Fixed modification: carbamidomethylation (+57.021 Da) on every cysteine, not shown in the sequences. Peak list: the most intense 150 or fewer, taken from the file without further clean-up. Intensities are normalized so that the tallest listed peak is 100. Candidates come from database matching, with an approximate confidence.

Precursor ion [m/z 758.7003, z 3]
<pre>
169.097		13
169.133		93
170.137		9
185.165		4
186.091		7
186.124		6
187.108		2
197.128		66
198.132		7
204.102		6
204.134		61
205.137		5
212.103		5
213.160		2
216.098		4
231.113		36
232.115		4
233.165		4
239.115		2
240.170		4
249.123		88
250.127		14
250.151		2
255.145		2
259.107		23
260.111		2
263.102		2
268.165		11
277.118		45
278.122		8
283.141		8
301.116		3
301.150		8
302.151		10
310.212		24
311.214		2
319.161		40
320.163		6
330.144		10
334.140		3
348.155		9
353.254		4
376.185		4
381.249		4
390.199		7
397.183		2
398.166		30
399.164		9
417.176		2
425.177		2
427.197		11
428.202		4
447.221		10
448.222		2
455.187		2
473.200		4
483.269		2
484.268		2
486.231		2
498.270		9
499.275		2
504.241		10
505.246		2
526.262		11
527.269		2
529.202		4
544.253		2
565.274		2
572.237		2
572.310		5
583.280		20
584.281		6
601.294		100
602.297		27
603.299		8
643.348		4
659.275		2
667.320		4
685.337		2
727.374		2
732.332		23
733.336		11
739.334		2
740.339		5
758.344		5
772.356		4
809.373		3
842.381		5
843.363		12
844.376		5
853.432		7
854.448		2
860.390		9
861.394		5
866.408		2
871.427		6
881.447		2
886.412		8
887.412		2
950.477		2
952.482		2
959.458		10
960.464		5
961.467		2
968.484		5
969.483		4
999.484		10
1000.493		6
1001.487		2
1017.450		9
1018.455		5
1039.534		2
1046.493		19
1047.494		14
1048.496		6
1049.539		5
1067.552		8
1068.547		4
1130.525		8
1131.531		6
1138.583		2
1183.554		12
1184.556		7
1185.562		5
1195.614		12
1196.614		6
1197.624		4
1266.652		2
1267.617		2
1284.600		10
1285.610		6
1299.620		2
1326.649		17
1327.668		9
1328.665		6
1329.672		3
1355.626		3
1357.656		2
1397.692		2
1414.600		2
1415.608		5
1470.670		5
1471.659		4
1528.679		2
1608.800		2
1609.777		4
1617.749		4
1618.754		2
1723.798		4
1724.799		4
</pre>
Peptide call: EFAPVIFDATHSVQMPGGAN[+0.9840]GK (0.99)
Chemical formula: C101H152N26O32S
Mass error: +0.2 ppm
Intensity explained: 76%
Bond coverage: 17 of 21
Protein match: 2-dehydro-3-deoxyphosphooctonate aldolase (kdsA, P56060)
Protein positions: 194-215
Organism: Helicobacter pylori
Measured neutral mass: 2273.079 Da
Stretches of unproven order: E1-F2, P4-I6, G21-K22
Identified fragments: int AP 169.097, int PV-CO 169.133, int PV-CO M+1 170.137, int VI-CO 185.165, int GGA 186.091, y2-H2O 186.124, y2-NH3 187.108, int PV 197.128, int PV M+1 198.132, y2 204.134, y2 M+1 205.137, int PGG 212.103, int VI 213.160, int QM-CO 232.115, int TH 239.115, a2 249.123, a2 M+1 250.127, b2-H2O 259.107, int QM 260.111, int FD 263.102, int APV 268.165, b2 277.118, b2 M+1 278.122, int PGGA 283.141, int GGAN[+0.9840] 301.116, y7++ 301.150, int PVI 310.212, int PVI M+1 311.214, y3 319.161, y3 M+1 320.163, b3-H2O 330.144, int FDA 334.140, b3 348.155, int IFD 376.185, int APVI 381.249, y4 390.199, int ATHS 397.183, int PGGAN[+0.9840] 398.166, int PGGAN[+0.9840] M+1 399.164, int DATH 425.177, b4-H2O 427.197, b4-H2O M+1 428.202, y5 447.221, y5 M+1 448.222, int PGGAN[+0.9840]G 455.187, y6 504.241, y6 M+1 505.246, b5-H2O 526.262, b5-H2O M+1 527.269, int PVIFD 572.310, y12-H2O++ 583.280, y7 601.294, y7 M+1 602.297, y7 M+2 603.299, int PVIFDA 643.348, y8 732.332, y8 M+1 733.336, y16++ 809.373, y9-NH3 843.363, y9-NH3 M+1 844.376, y9 860.390, y9 M+1 861.394, y10 959.458, y10 M+1 960.464, y10 M+2 961.467, y20++ 999.484, y11 1046.493, y11 M+1 1047.494, y11 M+2 1048.496, y12 1183.554, y12 M+1 1184.556, y12 M+2 1185.562, y13 1284.600, y13 M+1 1285.610, y14 1355.626, y15 1470.670, y15 M+1 1471.659, y16 1617.749, y16 M+1 1618.754

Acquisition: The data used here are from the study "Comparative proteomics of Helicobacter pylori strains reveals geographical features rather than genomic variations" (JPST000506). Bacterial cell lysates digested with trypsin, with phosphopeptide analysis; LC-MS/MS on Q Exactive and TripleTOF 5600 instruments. The proteins were cleaved with trypsin.